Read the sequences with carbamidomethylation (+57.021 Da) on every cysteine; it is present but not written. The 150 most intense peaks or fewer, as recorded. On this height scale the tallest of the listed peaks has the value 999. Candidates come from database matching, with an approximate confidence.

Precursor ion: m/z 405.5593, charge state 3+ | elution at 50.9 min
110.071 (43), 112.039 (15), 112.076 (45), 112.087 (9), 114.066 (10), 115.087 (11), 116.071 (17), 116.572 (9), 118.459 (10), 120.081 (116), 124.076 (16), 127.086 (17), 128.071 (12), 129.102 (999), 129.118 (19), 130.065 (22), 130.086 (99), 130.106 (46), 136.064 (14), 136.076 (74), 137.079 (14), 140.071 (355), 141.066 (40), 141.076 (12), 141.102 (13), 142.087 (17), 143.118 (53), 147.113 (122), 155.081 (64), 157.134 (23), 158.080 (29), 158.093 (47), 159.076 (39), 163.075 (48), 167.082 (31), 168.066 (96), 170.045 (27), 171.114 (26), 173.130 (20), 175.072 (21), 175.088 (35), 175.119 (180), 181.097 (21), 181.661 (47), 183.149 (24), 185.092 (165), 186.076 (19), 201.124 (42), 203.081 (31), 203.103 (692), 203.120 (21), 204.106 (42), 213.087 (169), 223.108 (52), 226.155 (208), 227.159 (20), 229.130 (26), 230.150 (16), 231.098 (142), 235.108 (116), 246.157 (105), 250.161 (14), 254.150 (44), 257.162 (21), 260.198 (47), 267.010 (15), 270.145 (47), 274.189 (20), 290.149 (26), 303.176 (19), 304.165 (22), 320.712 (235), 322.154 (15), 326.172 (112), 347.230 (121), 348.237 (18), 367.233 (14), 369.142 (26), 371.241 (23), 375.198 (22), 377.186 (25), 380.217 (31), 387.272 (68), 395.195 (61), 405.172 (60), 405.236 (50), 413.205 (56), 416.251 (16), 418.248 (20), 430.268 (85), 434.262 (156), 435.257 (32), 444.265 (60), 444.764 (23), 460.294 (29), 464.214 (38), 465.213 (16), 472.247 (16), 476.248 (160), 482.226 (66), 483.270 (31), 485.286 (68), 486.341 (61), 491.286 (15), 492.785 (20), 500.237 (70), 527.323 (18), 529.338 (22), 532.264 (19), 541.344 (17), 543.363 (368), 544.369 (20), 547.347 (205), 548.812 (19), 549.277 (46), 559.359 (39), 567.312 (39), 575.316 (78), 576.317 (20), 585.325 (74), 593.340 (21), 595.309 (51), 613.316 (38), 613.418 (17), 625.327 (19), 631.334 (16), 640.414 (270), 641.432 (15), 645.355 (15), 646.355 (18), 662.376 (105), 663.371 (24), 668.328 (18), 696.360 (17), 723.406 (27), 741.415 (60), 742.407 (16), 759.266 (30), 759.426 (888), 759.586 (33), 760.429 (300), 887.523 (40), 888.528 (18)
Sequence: TEPKPDLSSLK
Probability correct: 99%
PTMs: none | Elemental formula: C53H91N13O19 | Monoisotopic mass: 1213.6554 Da | Share of listed intensity explained: 46% | Backbone bonds with an ion: 9 of 10 | Source protein: Long-chain-fatty-acid--CoA ligase FadD13 (fadD2, P95227) | Protein positions: 328-338 | Neutral mass: 1213.656 Da
Marked peaks: 129.102 y1-H2O, 130.086 y1-NH3, 147.113 y1, 203.103 a2, 204.106 a2 iso1, 213.087 b2-H2O, 231.098 b2, 260.198 y2, 326.172 int PDL, 347.230 y3, 380.217 y7^2+, 413.205 int PDLS, 416.251 y4-H2O, 434.262 y4, 435.257 y8-H2O^2+, 444.265 y8^2+, 444.764 y8^2+ iso1, 500.237 int PDLSS, 529.338 y5-H2O, 547.347 y5, 662.376 y6, 668.328 b6, 741.415 y7-H2O, 742.407 y7-NH3, 759.426 y7, 760.429 y7 iso1, 887.523 y8, 888.528 y8 iso1

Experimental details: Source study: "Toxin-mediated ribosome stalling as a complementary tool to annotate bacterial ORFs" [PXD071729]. The sample derives from Mycobacterium tuberculosis H37Rv. Enzyme used for proteolysis: trypsin. Mass spectrometer used: Orbitrap Eclipse.